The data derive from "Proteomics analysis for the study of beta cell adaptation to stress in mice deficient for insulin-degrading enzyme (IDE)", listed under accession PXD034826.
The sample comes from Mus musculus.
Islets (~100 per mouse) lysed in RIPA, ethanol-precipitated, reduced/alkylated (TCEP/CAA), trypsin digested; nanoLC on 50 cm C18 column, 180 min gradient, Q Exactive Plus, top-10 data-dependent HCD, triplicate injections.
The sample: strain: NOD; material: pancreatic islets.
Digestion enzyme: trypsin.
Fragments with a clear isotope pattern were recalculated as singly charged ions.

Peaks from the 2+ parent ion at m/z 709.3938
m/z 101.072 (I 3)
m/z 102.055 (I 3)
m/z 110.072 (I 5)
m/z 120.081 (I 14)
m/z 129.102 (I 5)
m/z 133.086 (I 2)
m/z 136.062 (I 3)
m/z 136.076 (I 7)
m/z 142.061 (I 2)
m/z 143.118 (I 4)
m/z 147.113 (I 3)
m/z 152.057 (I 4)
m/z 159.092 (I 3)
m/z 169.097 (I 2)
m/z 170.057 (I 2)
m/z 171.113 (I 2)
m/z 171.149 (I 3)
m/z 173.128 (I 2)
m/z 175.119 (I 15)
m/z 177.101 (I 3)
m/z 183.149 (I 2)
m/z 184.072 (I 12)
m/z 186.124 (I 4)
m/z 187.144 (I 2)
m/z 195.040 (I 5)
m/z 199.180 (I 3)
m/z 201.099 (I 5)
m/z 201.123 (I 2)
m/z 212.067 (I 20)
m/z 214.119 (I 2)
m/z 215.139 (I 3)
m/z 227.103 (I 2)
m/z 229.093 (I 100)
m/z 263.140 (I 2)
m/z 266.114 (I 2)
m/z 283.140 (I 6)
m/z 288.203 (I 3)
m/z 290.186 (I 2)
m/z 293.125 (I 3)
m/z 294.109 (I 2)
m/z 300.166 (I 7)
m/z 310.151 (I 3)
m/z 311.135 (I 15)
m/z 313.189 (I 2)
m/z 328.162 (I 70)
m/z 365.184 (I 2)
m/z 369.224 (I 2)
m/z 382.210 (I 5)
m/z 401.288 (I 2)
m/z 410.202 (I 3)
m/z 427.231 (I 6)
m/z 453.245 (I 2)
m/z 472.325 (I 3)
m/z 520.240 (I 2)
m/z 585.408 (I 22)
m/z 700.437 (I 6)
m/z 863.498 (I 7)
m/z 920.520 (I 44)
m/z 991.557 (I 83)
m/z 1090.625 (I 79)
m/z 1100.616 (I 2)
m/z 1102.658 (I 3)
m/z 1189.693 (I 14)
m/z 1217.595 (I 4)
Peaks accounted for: 175.119: y1 +R, 288.203: y2 +L, 401.288: y3 +L, 472.325: y4 +A, 585.408: y5 +I, 700.437: y6 +D, 863.498: y7 +Y, 920.520: y8 +G, 991.557: y9 +A, 1090.625: y10 +V, 1189.693: y11 +V, 229.093: b2 +NN, 328.162: b3 +V, 427.231: b4 +V, 212.067: b2-NH3, 310.151: b3-H2O, 311.135: b3-NH3, 410.202: b4-NH3, 201.099: a2, 300.166: a3, 143.118: int. VA-CO, 171.113: int. VA, 186.124: int. NV-CO, 214.119: int. NV, 313.189: int. NVV, 136.076: Imm-Y
Peptide: NNVVAGYDIALLR (confidence 99%)
Calculated monoisotopic mass: 1416.7725 Da
Precursor error: +0.4 ppm
Matched intensity: 80%
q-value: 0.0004
Protein match: Chymotrypsin-like elastase family member 1 (Cela1, Q91X79)
Location: 112-124
Protein's organism: Mus musculus
Neutral mass: 1416.773 Da
Stretches of unproven order: none